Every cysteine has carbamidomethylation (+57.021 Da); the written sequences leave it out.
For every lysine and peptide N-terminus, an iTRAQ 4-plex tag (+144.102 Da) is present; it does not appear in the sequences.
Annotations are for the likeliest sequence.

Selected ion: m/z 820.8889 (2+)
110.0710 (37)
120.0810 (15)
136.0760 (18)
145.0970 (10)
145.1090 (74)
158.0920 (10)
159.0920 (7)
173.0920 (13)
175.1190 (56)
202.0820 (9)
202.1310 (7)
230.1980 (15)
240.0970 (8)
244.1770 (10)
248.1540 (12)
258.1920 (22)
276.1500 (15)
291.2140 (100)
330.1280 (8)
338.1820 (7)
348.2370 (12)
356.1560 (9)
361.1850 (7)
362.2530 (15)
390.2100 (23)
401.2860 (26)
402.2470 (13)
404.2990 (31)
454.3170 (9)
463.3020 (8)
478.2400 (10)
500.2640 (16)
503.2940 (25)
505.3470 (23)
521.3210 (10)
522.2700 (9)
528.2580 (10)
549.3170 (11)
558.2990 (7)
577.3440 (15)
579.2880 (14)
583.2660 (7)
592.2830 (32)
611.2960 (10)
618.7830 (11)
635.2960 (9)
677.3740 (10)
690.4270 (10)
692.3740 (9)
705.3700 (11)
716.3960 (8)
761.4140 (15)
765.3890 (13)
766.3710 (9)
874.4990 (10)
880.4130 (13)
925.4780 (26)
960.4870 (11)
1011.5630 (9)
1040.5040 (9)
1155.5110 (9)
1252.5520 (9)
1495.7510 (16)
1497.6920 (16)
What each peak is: y_1 at 175.1190; y_3 at 390.2100; y_4 at 503.2940; y_6 at 765.3890; y_7 at 880.4130; y_10 at 1252.5520; b_1 at 276.1500; y_1-NH3 at 158.0920; b_3-H2O at 500.2640; a_1 at 248.1540; immonium F at 120.0810; cleaved tag at 145.1090
Interpretation: MIEQDDFDINTR
How sure: 99%
Formula: C66[13C]3H109N18[15N]O25S
Matched intensity: 27%
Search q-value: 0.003
Taxon: Mus musculus
Neutral mass: 1639.763 Da
Order not shown by the fragments: E3-D5, F7-D8, N10-T11

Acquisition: Species of origin: Mus musculus. Protease used: trypsin. Acquisition instrument: Q Exactive.